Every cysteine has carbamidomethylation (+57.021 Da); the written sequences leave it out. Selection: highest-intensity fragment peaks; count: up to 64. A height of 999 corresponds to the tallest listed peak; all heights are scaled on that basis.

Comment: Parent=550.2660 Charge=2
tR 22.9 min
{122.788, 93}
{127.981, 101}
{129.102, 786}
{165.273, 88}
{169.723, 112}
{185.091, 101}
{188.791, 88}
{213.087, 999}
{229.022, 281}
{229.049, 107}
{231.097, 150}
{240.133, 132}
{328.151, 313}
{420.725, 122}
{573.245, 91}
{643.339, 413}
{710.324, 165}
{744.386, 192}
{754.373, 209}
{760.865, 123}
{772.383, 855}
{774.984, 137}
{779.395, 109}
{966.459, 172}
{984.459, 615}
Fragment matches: y2-H2O at 213.087; y2 at 231.097; y3 at 328.151; b7 at 643.339; a8 at 744.386; b8-H2O at 754.373; b8 at 772.383; b10-H2O at 966.459; b10 at 984.459
Sequence: KAAATAEEPDP, probability 90%
Modifications: none | Formula: C46H74N12O19 | Error: -1.7 ppm | Matched intensity: 60% | Source protein: Nucleosome assembly protein 1-like 4 (NAP1L4, Q99733) | Location: 146-156 | Taxon: Homo sapiens | Measured neutral mass: 1098.517 Da | Order not fixed by the main ion series: K1-E7

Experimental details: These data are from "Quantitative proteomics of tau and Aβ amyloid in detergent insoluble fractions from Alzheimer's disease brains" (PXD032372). Sample species: Homo sapiens. Conditions of this sample: material: frontal cortex; clinical group: Alzheimer's disease. The protein sample was treated with Lys-N for digestion. Fragmentation: HCD; instrument: Orbitrap Eclipse.